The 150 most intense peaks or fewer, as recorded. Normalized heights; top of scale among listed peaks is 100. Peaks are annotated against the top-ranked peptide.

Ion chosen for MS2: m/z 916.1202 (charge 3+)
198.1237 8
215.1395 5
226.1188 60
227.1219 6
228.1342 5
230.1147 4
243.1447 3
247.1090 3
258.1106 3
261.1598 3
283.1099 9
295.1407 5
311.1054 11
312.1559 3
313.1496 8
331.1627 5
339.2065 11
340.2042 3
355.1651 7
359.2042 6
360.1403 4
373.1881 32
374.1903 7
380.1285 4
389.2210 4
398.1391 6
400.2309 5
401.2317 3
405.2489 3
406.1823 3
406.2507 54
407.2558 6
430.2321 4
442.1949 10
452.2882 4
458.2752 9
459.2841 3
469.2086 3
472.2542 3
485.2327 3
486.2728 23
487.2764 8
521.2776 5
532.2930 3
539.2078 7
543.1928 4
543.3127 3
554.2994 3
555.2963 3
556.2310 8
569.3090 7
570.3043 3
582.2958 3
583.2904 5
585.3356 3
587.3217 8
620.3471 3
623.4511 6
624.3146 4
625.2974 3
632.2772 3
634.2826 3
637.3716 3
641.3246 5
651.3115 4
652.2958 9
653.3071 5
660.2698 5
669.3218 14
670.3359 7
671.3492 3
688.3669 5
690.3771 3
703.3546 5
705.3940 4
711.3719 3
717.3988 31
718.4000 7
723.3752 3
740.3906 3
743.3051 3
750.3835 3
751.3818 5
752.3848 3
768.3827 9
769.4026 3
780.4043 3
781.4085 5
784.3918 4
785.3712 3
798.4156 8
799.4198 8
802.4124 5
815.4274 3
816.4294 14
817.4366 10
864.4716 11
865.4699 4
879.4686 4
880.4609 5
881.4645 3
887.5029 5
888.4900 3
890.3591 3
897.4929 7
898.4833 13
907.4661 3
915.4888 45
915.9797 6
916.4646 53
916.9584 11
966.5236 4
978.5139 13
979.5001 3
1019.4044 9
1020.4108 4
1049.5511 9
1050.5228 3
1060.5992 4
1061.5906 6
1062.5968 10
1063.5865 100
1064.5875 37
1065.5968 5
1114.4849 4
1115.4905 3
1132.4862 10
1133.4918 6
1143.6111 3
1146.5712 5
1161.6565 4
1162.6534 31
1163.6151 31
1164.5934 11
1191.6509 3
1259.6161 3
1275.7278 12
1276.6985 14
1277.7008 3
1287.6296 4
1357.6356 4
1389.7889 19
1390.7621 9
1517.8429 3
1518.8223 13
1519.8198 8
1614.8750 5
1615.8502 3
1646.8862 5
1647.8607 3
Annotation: b(2)-64 at 247.1090, a(2) at 283.1099, b(2) at 311.1054, internal PVD at 312.1559, y(6)^2+ at 359.2042, internal TEE at 360.1403, b(3)-18 at 380.1285, y(3)-17 at 389.2210, b(3) at 398.1391, y(3) at 406.2507, y(3) M+1 at 407.2558, internal LPQL at 452.2882, y(4) at 521.2776, b(4)-18 at 543.1928, y(10)^2+ at 582.2958, y(5) at 620.3471, a(5) at 632.2772, internal PQLINA at 637.3716, b(5) at 660.2698, y(6) at 717.3988, y(6) M+1 at 718.4000, b(6)-18 at 743.3051, y(7) at 864.4716, y(7) M+1 at 865.4699, b(7) at 890.3591, y(8) at 978.5139, b(8) at 1019.4044, b(8) M+1 at 1020.4108, y(9) at 1049.5511, b(9)-18 at 1114.4849, b(9)-18 M+1 at 1115.4905, b(9) at 1132.4862, b(9) M+1 at 1133.4918, y(10)-17 at 1146.5712, y(14) at 1614.8750
Best match: M[Oxidation]YSYVTEELPQLINANFPVDPQR[Label:13C(6)] (prob. 0.99)
Mods: oxidation on M1 and a heavy SILAC label on R23; Calculated monoisotopic mass: 2745.3415 Da; Precursor mass error: -1.0 ppm; Share of listed intensity explained: 21%; Backbone bonds with an ion: 14 of 22; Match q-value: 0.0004; Protein: S-formylglutathione hydrolase (ESD, P10768); Location: 120-142; Species: Homo sapiens; Neutral mass: 2745.339 Da

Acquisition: Biological source: Homo sapiens. Conditions of this sample: strain: HAP1; material: cells; dose: 5 µM; time: 4 hours; extract: diGly (ubiquitin remnant) peptide enrichment. The protease here was trypsin. The peptide ions were fragmented by HCD; the mass spectrometer was Q Exactive Plus.